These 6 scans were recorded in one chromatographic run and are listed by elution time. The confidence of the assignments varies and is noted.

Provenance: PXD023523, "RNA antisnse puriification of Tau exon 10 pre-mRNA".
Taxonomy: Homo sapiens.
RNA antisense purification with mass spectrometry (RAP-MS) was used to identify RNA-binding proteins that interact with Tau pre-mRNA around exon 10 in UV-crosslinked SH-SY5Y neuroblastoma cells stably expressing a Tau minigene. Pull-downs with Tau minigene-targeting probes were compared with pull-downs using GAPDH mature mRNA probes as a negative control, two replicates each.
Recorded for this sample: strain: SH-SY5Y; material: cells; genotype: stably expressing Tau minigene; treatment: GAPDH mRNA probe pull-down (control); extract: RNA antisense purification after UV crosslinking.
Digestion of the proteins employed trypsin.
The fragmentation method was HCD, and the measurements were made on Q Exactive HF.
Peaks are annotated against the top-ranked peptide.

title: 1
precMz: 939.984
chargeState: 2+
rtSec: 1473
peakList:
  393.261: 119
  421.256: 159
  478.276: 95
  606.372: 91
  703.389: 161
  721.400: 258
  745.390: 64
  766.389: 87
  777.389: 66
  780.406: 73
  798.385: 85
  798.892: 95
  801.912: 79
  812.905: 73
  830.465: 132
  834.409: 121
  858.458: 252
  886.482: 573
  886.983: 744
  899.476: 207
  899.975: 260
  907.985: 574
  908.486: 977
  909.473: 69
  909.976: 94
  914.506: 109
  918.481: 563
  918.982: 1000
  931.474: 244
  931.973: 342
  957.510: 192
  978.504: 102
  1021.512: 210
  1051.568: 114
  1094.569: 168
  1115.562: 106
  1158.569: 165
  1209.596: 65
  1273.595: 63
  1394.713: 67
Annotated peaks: no assignments
Top hit: unidentified

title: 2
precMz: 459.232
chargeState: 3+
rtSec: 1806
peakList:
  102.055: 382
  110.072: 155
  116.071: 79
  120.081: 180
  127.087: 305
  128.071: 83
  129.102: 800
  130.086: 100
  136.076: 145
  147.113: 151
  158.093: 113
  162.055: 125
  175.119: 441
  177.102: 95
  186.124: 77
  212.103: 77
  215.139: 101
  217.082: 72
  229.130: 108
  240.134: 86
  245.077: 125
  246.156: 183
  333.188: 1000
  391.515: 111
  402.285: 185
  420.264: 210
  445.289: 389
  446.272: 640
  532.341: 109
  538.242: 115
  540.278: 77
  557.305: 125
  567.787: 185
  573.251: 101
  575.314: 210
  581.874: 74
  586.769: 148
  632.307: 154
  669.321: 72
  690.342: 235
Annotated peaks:
| m/z | ion |
|---|---|
| 175.119 | y1 +R |
| 246.156 | y2 +A |
| 333.188 | y3 +S |
| 446.272 | y4 +L |
| 575.314 | y5 +E |
| 690.342 | y6 +D |
| 186.124 | b2 +GK |
| 557.305 | b5 +K(carb)EA |
| 158.093 | y1-NH3 |
| 229.130 | y2-NH3 |
| 540.278 | b5-NH3 |
| 669.321 | b6-NH3 |
| 217.082 | ED-CO internal |
| 245.077 | ED internal |
| 102.055 | Imm-E |
Top hit: GKK(carb)EAEDELSAR - 0.55; or GK(carb)KEAEDELSAR - 0.30; or (carb)-GKKEAEDELSAR - 0.05

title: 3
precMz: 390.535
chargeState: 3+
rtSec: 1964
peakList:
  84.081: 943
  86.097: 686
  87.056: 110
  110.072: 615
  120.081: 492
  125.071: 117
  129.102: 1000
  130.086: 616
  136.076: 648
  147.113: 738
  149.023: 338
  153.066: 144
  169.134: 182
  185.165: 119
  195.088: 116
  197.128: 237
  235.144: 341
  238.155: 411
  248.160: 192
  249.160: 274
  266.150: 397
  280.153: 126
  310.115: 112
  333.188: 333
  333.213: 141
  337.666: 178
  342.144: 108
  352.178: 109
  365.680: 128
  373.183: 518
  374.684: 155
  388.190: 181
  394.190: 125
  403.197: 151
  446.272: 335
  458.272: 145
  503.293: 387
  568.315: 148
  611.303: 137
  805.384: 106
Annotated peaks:
| m/z | ion |
|---|---|
| 147.113 | y1 +K |
| 248.160 | y2 +T |
| 129.102 | y1-H2O |
| 130.086 | y1-NH3 |
| 197.128 | b2-H2O |
| 84.081 | Imm-K-NH3 |
| 86.097 | Imm-L/I |
| 87.056 | Imm-N |
| 120.081 | Imm-F |
Top hit: TITPNM(ox)TFTK - 0.45; or something else - 0.55

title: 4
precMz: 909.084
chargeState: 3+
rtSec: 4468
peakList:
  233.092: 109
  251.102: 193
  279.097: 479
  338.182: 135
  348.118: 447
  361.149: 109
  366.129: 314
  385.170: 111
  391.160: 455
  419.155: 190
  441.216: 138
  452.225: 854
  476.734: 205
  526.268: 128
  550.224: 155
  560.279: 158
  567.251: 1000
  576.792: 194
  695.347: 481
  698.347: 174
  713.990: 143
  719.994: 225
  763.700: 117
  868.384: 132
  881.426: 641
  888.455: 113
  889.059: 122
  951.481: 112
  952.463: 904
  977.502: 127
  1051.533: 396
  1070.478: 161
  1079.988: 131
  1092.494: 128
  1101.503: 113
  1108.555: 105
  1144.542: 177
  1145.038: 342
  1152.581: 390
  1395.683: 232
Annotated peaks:
| m/z | ion |
|---|---|
| 338.182 | y2 +YR |
| 452.225 | y3 +N |
| 951.481 | y7 |
| 1145.038 | y21^2 |
| 279.097 | b2 +YD |
| 366.129 | b3 +S |
| 348.118 | b3-H2O |
| 419.155 | b4-H2O |
| 251.102 | a2 |
Top hit: YDSAPATDGSGTALGWTVAWKNNYR + an aluminium ion in place of three protons (+23.958 Da) (site open) - 0.40; or something else - 0.60

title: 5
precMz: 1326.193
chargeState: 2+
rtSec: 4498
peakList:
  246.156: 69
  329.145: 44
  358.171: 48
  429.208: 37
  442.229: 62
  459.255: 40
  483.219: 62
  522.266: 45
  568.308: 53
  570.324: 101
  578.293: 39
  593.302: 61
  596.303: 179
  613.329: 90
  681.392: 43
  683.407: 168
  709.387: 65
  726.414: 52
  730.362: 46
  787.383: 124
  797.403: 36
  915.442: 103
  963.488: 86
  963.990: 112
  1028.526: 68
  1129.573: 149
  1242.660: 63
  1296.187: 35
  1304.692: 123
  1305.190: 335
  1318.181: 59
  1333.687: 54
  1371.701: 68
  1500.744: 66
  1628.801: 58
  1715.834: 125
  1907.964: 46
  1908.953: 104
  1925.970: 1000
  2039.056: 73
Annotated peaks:
| m/z | ion |
|---|---|
| 246.156 | y2 +AR |
| 522.266 | y4 +FE |
| 593.302 | y5 +A |
| 730.362 | y6 +H |
| 787.383 | y7 +G |
| 915.442 | y8 +Q |
| 1028.526 | y9 +L |
| 1129.573 | y10 +T |
| 1242.660 | y11 +I |
| 1371.701 | y12 +E |
| 1500.744 | y13 +E |
| 1628.801 | y14 +Q |
| 1715.834 | y15 +S |
| 1925.970 | y17 +PL |
| 963.488 | y17^2 |
| 2039.056 | y18 +I |
| 442.229 | b5 |
| 613.329 | b6 +K(carb) |
| 726.414 | b7 +I |
| 358.171 | y3-NH3 |
| 1907.964 | y17-H2O |
| 1908.953 | y17-NH3 |
| 596.303 | b6-NH3 |
| 709.387 | b7-NH3 |
| 329.145 | AAGE internal |
| 429.208 | AGEK(carb) internal |
| 963.990 | y17^2 isotope |
Top hit: IAAGEK(carb)IPLSQEEITLQGHAFEAR - 0.90
Formula: C116H187N33O38
Explained intensity: 73%
Residues the ladder does not order: I1-E5, P8-L9, F21-E22, A23-R24

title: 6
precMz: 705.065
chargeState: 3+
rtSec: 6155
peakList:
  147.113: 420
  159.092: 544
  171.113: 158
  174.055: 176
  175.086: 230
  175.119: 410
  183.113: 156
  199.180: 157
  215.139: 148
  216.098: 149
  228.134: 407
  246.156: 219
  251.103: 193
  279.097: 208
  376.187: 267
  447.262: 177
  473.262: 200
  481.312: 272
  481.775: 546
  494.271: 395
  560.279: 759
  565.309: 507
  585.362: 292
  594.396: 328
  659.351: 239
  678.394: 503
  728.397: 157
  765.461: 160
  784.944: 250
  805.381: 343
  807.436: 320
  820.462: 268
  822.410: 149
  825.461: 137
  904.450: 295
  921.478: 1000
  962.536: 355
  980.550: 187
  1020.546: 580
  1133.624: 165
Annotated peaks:
| m/z | ion |
|---|---|
| 175.119 | y1 +R |
| 246.156 | y2 +A |
| 494.271 | y4 +FT |
| 565.309 | y5 +A |
| 678.394 | y6 +L |
| 807.436 | y7 +E |
| 921.478 | y8 +N |
| 1020.546 | y9 +V |
| 1133.624 | y10 +L |
| 481.312 | b4 |
| 594.396 | b5 +I |
| 765.461 | b7 +GN |
| 447.262 | b8^2 +Q |
| 980.550 | b9 +S |
| 904.450 | y8-NH3 |
| 183.113 | b3-NH3^2 |
| 962.536 | b9-H2O |
| 481.775 | b9-H2O^2 |
| 171.113 | IG internal |
| 216.098 | QS internal |
Top hit: (carb)-LPKVIGNQSLVNELAFTAR - 0.50; or LPK(carb)VIGNQSLVNELAFTAR - 0.30; or something else - 0.20